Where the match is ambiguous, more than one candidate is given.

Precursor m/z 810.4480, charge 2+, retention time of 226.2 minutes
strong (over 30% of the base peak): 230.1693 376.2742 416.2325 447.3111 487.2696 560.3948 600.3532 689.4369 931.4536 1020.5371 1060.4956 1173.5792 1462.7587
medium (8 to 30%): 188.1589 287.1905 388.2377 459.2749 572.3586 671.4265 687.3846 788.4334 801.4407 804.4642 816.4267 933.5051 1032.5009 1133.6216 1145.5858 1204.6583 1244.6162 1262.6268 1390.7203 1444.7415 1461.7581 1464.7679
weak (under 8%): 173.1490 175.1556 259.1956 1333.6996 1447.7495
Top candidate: (tmt)-GEALSEDELAK(tmt) (high)
PTMs: a TMT 6/10/11-plex tag on the N-terminus and a TMT 6/10/11-plex tag on K11
Monoisotopic mass: 1618.8820 Da
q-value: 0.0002
Protein: Dynein regulatory complex protein 8 (DRC8, A8J3A0)
Species: Chlamydomonas reinhardtii
Observed mass: 1618.881 Da
Explained peaks: [(376.2742, "y1"), (447.3111, "y2"), (560.3948, "y3"), (689.4369, "y4"), (804.4642, "y5"), (933.5051, "y6"), (1020.5371, "y7"), (1133.6216, "y8"), (1204.6583, "y9"), (1333.6996, "y10"), (287.1905, "b1"), (416.2325, "b2"), (487.2696, "b3"), (600.3532, "b4"), (687.3846, "b5"), (816.4267, "b6"), (931.4536, "b7"), (1060.4956, "b8"), (1173.5792, "b9"), (1244.6162, "b10"), (671.4265, "y4-H2O"), (259.1956, "a1"), (388.2377, "a2"), (459.2749, "a3"), (572.3586, "a4"), (788.4334, "a6"), (1032.5009, "a8"), (1145.5858, "a9"), (801.4407, "parent-H2O++"), (230.1693, "whole tag")]

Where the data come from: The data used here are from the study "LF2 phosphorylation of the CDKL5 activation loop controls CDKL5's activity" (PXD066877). The origin of the sample is Chlamydomonas reinhardtii. Recorded for this sample: method: TMT 6-plex, Q Exactive Plus. Digestion was done with trypsin. Ion dissociation was performed by HCD.